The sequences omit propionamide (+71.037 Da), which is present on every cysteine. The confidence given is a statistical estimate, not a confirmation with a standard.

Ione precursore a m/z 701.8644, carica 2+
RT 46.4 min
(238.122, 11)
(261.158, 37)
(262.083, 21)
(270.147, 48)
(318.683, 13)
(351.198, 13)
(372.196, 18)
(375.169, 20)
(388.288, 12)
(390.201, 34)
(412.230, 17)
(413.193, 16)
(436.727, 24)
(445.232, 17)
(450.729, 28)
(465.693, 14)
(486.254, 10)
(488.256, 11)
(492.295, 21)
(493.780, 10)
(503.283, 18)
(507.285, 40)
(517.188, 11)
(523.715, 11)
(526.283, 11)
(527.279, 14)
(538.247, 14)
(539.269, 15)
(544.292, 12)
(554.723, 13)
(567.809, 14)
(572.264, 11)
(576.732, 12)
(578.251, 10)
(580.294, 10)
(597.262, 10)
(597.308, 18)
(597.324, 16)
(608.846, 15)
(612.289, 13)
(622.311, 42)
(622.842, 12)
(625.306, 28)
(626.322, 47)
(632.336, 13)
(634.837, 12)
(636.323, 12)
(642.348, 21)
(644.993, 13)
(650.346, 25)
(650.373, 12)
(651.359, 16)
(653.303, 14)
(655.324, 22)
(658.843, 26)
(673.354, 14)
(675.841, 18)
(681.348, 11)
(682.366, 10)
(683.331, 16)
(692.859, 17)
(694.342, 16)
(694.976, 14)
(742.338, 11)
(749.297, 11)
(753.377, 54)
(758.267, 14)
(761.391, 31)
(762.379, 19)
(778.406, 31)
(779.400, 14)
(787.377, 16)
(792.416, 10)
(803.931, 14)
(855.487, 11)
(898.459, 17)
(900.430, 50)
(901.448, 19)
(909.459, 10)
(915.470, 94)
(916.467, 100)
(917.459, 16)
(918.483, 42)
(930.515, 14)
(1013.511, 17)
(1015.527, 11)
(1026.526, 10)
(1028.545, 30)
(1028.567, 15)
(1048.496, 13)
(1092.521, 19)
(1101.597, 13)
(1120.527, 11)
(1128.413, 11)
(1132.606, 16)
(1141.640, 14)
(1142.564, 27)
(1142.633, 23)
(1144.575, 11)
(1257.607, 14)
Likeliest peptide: SCLLHQFIENK [99%]
Chemical formula: C62H99N17O18S
Matched intensity: 39%
Bond coverage: 8 of 10
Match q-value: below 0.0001
From protein: Ras-related protein Rab-4B (RAB4B, P61018)
Position in protein: 22-32
Precursor neutral mass: 1401.714 Da
Labelled peaks:
261.158 y2
262.083 b2
375.169 b3
390.201 y3
413.193 int(HQF)
450.729 b7 2+
486.254 y4-NH3
488.256 b4
492.295 int(LLHQ)
503.283 y4
625.306 b5
632.336 y5-H2O
650.346 y5
692.859 p-H2O 2+
753.377 b6
761.391 y6-NH3
778.406 y6
898.459 y7-NH3
900.430 b7
915.470 y7
916.467 y7 iso1
1013.511 b8
1028.545 y8
1141.640 y9
1142.564 b9

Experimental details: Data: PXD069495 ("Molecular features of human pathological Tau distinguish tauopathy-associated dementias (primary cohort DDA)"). Species of origin: Homo sapiens. Experimental condition: material: cerebral cortex; clinical group: chronic traumatic encephalopathy; extract: sarkosyl-insoluble fraction. The digestion used trypsin. The mass spectrometer was timsTOF Pro.